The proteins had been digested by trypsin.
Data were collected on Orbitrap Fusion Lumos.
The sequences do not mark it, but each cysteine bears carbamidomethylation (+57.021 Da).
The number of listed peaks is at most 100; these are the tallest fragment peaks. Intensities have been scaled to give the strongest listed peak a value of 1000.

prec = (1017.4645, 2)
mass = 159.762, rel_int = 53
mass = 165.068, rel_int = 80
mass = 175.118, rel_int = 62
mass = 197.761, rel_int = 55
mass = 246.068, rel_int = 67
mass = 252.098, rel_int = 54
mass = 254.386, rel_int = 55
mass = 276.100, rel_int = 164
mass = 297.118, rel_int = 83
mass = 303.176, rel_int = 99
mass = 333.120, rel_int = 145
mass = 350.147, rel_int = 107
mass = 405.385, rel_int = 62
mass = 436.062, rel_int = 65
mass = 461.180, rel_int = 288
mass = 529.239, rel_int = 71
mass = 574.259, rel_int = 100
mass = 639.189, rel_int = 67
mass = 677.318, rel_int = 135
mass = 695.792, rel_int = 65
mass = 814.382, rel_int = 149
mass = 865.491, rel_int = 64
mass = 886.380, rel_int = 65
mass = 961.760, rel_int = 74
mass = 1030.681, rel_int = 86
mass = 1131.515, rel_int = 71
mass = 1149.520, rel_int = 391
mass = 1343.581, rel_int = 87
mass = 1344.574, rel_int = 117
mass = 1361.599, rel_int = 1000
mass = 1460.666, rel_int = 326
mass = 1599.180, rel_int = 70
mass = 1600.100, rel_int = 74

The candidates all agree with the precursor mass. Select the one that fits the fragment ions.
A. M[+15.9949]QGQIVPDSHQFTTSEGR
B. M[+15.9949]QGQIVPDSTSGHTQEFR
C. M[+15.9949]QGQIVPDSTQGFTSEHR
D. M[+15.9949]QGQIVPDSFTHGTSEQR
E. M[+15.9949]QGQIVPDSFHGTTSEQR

D (M[+15.9949]QGQIVPDSFTHGTSEQR). Looking at matched b and y ions, we get 8 for A, 8 for B, 8 for C, 11 for D and 9 for E.

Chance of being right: 99%
Annotated peaks: 175.12: y1 | 303.18: y2 | 677.32: y6 | 814.38: y7 | 1149.52: y10 | 1361.60: y12 | 1460.67: y13 | 276.10: b2 | 333.12: b3 | 461.18: b4 | 574.26: b5 | 1131.52: y10-H2O | 1343.58: y12-H2O | 1344.57: y12-NH3